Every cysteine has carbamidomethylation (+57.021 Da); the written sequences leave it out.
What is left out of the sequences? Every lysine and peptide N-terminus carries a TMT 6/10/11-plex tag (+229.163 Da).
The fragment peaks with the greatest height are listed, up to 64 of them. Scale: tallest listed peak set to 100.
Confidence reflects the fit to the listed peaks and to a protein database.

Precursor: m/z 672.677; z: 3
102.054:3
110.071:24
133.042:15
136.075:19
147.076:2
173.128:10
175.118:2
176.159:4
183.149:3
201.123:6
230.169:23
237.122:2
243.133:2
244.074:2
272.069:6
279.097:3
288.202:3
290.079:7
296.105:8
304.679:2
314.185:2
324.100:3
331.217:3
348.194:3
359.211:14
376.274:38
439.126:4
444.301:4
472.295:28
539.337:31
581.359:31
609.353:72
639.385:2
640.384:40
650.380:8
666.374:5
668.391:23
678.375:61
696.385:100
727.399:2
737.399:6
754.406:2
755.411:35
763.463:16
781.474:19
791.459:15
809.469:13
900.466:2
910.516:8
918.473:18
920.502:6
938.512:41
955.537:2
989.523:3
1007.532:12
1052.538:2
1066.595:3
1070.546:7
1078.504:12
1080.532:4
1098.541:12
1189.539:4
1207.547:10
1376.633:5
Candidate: ELHSIECYDTYK - firm
Mods: only the fixed ones
Chemical formula: C84[13C]8H140N18[15N]2O28S
Monoisotopic mass: 2015.0076 Da
Matched intensity: 90%
Bonds covered: 11 of 11
Taxon: Nematostella vectensis
Fragment assignments: 696.385: b4+; 609.353: b3+; 678.375: b4-H2O+; 938.512: b6+; 640.384: y3+; 376.274: y1+; 755.411: y4+; 581.359: a3+; 539.337: y2+; 472.295: b2+; 110.071: Imm-H; 230.169: intact tag; 668.391: a4+; 136.075: Imm-Y; 781.474: a5+; 918.473: y5+; 133.042: Imm-C(cam); 791.459: b5-H2O+; 359.211: b1+; 809.469: b5+; 1078.504: y6+; 1098.541: b7+; 173.128: internal SI-CO; 1207.547: y7+; 296.105: internal CY-CO; 910.516: a6+; 1070.546: a7+; 290.079: internal EC; 920.502: b6-H2O+; 737.399: y4-H2O+; 201.123: internal SI; 272.069: internal EC-H2O; 1376.633: b9+; 439.126: internal CYD; 1189.539: y7-H2O+; 444.301: a2+; 1080.532: b7-H2O+; 279.097: internal YD; 102.054: Imm-E; 324.100: internal CY; 331.217: a1+; 900.466: y5-H2O+; 243.133: internal IE

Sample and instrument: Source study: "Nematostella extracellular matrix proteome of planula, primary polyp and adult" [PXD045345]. The analysed material came from Nematostella vectensis. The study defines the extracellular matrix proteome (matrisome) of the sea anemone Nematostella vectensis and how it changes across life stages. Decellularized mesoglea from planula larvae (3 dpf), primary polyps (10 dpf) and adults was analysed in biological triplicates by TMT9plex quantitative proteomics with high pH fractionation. Sample conditions: material: decellularized mesoglea (extracellular matrix). enzyme=trypsin. What were the spectra measured on? Q Exactive.